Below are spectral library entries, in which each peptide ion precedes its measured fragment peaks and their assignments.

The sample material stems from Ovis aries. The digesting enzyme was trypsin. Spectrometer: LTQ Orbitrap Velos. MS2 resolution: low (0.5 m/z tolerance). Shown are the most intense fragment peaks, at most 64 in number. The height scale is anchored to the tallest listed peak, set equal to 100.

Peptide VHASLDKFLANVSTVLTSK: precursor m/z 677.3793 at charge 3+
220.09	13	?
237.07	43	b2
308.08	21	b3
339.25	12	?
448.31	10	y4
449.63	10	?
524.45	9	?
545.39	11	?
547.61	10	?
583.49	12	?
590.68	10	?
591.38	11	?
595.25	10	?
603.92	13	?
605.20	13	?
626.16	10	?
627.14	12	?
630.62	10	?
634.60	11	?
636.48	10	?
637.65	11	?
638.89	10	?
640.74	31	y12^2
644.27	9	?
645.56	13	?
647.56	9	?
648.47	34	y6
649.47	20	?
650.65	10	?
690.77	10	?
708.43	11	?
717.57	14	y7-18
718.77	10	?
731.69	13	?
735.54	100	y7
736.48	36	y7 isotope
745.72	11	?
765.73	11	?
781.49	13	?
784.77	10	?
789.16	12	?
815.49	9	?
816.53	12	y8-18
820.47	27	?
821.58	29	?
822.43	17	?
834.54	26	y8
835.63	13	y8 isotope
843.59	12	?
854.31	11	?
857.65	12	?
862.44	14	y16^2
868.56	13	?
880.74	11	?
882.49	9	?
888.92	9	?
893.56	10	?
897.96	62	y17^2
899.69	17	?
902.52	11	?
908.68	55	?
948.66	24	y9
1019.71	22	y10
1279.91	9	y12
Probability correct: 99%